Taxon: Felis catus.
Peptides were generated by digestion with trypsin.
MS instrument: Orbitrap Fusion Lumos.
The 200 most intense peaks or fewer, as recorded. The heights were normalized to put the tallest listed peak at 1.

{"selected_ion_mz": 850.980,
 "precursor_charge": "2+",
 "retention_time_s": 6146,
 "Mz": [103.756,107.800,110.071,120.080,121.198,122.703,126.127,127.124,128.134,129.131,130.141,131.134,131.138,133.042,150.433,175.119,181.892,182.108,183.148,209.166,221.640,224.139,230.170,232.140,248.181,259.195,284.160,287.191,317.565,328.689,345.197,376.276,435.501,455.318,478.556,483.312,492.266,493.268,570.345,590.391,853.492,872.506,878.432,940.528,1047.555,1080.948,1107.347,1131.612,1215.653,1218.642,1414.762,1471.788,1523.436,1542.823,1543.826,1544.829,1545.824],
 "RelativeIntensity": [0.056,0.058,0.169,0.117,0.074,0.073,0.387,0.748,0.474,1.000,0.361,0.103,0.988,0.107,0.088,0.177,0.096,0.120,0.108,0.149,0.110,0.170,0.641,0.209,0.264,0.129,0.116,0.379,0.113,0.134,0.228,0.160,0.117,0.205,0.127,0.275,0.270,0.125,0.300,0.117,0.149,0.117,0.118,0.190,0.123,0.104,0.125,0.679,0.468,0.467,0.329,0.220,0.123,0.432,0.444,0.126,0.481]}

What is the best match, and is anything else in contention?
[+229.1629]-GPVSPSVSFQPLTR (0.99)

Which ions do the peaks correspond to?
- reporter, 129.131
- reporter, 131.138
- reporter, 127.124
- y10, 1131.612
- whole tag, 230.170
- reporter, 128.134
- b10, 1215.653
- y11, 1218.642
- reporter, 126.127
- b1, 287.191
- reporter, 130.141
- y13, 1414.762
- b4, 570.345
- b3, 483.312
- a3, 455.318
- b8, 940.528
- y1, 175.119
- b7, 853.492
- a1, 259.195
- imm F, 120.080
- PVS internal, 284.160
- reporter, 131.134

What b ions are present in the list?
b1, b3, b4, b7, b8 and b10.